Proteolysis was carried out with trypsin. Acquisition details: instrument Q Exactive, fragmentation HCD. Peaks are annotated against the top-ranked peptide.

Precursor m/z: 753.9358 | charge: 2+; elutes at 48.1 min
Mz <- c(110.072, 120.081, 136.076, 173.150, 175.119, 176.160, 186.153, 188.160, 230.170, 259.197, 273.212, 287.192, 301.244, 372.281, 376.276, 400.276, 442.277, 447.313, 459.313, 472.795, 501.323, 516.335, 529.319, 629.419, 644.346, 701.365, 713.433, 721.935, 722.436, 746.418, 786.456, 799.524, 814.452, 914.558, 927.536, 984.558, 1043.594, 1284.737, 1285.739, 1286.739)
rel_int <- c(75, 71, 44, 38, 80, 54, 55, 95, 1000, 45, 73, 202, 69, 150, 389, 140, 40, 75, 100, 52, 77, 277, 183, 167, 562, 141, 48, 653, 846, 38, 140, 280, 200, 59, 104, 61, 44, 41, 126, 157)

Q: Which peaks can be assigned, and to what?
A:
y1 +K[TMT6plex]	376.28
b1 +[TMT6plex]-G	287.19
b2 +L	400.28
b3 +E	529.32
b4 +D	644.35
b5 +G	701.37
b6 +L	814.45
b7 +L	927.54
b8 +G	984.56
y2-CH4SO	459.31
y3-CH4SO	516.34
y4-CH4SO	629.42
y6-CH4SO	799.52
y7-CH4SO	914.56
y8-CH4SO	1043.59
a1	259.20
a2	372.28
a3	501.32
a6	786.46
precursor-CH4SO++	721.94
whole tag	230.17
precursor-CH4SO++ isotope	722.44

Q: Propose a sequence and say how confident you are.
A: [TMT6plex]-GLEDGLLGM[Oxidation]K[TMT6plex], 99%

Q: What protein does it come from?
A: FK506-binding protein 15 (Fkbp15, Q6P9Q6), residues 239 to 248.

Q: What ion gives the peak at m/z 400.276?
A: What appears at m/z 400.276 is b2, namely the first 2 residues (GL), charge 1+.

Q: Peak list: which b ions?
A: b1, b2, b3, b4, b5, b6, b7 and b8.